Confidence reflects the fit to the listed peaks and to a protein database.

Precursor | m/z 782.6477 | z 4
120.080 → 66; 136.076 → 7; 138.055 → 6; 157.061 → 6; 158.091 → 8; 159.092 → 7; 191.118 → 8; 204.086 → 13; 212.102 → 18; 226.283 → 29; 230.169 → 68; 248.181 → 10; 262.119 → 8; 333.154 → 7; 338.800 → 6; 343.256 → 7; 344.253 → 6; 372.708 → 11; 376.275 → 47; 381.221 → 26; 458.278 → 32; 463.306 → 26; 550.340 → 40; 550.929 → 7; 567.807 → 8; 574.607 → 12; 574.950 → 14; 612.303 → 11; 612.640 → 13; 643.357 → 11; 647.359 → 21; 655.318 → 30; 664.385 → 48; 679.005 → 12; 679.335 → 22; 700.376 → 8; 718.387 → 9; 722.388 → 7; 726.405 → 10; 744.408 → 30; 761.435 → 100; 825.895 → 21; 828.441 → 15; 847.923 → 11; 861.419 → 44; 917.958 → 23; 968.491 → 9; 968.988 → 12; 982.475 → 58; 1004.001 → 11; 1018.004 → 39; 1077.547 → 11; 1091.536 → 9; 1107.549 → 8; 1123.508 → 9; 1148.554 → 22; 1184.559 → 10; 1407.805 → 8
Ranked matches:
1. [TMT6plex]-LDGQTPHEEREEAIEAFNAPNSSK[TMT6plex] (0.99)
Elemental formula: C128[13C]8H213N35[15N]2O47 | Calculated monoisotopic mass: 3126.5624 Da | Precursor error: -0.2 ppm | Intensity explained: 79% | Source protein: SWI/SNF-related matrix-associated actin-dependent regulator of chromatin subfamily A member 1 (SMARCA1, P28370) | Order not shown by the fragments: G3-Q4, P6-E8, E9-E12
Interpreted peaks: 120.080 = immonium F; 212.102 = internal-PN; 230.169 = intact tag; 262.119 = internal-FN; 333.154 = internal-AFN; 343.256 = b(1); 372.708 = y(5)-NH3++; 376.275 = y(1); 381.221 = y(5)++; 458.278 = b(2); 463.306 = y(2); 550.340 = y(3); 550.929 = b(12)+++; 574.607 = b(13)+++; 612.303 = b(14)+++; 612.640 = b(14)+++ iso1; 643.357 = b(4); 647.359 = y(4)-NH3; 655.318 = b(15)+++; 664.385 = y(4); 679.005 = b(16)+++; 679.335 = b(16)+++ iso1; 726.405 = b(5)-H2O; 744.408 = b(5); 761.435 = y(5); 825.895 = b(12)++; 861.419 = b(13)++; 917.958 = b(14)++; 982.475 = b(15)++; 1018.004 = b(16)++; 1091.536 = b(17)++; 1107.549 = b(8); 1148.554 = b(18)++

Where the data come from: The biological source of the sample is Homo sapiens. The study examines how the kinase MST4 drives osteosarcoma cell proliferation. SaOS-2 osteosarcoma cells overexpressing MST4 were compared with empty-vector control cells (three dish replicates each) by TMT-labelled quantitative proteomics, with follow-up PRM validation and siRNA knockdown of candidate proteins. Sample conditions: strain: SaOS-2; material: osteosarcoma cells; tmt mix: MST4 overexpression and empty vector control, three replicates each. Digestion of the proteins employed trypsin. Data were collected with HCD fragmentation on Orbitrap Fusion.